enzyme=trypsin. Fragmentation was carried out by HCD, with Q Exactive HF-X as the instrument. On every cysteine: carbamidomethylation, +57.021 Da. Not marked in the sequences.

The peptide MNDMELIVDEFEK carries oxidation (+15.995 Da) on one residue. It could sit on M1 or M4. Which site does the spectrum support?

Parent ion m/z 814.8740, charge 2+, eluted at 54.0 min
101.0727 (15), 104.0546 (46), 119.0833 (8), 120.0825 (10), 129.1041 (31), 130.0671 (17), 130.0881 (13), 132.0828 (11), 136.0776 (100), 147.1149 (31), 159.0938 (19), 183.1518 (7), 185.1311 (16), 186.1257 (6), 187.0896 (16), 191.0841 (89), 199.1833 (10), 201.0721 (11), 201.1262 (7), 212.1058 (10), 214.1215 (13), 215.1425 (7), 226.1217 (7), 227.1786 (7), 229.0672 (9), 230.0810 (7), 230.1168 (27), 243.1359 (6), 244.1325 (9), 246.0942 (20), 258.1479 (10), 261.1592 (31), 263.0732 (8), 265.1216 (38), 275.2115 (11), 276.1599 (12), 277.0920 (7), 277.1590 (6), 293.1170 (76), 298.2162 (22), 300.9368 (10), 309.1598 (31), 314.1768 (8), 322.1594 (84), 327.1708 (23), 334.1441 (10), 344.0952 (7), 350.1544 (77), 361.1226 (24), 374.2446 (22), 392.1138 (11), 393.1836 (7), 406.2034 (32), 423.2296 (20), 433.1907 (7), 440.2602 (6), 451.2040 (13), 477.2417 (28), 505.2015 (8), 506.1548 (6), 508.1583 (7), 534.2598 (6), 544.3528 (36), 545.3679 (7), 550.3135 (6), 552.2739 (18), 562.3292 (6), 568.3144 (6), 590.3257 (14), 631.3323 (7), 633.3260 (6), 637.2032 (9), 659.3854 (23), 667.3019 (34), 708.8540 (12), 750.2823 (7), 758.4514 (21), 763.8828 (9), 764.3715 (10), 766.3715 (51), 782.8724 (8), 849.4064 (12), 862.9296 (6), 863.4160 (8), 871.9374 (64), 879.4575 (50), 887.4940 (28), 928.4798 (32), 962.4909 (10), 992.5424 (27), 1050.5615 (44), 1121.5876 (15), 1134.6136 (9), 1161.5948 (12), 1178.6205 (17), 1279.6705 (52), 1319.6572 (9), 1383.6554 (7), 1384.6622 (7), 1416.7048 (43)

The site is M4, and the peptide is written MNDM[+15.9949]ELIVDEFEK. Ion evidence (b2 at 246.0942, b3 at 361.1226 and y11 at 1383.6554) fits M4, not M1.

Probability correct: 0.99
Assigned peaks: 104.0546 immonium M, 120.0825 immonium F, 129.1041 y1-H2O, 130.0881 y1-NH3, 147.1149 y1, 229.0672 b2-NH3, 246.0942 b2, 258.1479 y2-H2O, 276.1599 y2, 344.0952 b3-NH3, 361.1226 b3, 406.2034 y3-NH3, 423.2296 y3, 505.2015 int. DM[+15.9949]EL, 508.1583 b4, 534.2598 y4-H2O, 552.2739 y4, 637.2032 b5, 667.3019 y5, 766.3715 y6, 782.8724 prec-CH4SO++, 879.4575 y7, 992.5424 y8, 1121.5876 y9, 1383.6554 y11, 1384.6622 y11 iso1
Another precursor seems to contribute: YELAIIPTQPEEVISENEDKK (3+, m/z 815.76): 275.2115 y2, 293.1170 b2, 477.2417 b4, 590.3257 b5, 633.3260 y5, 849.4064 y7, 962.4909 y8, 1319.6572 y11, 1416.7048 y12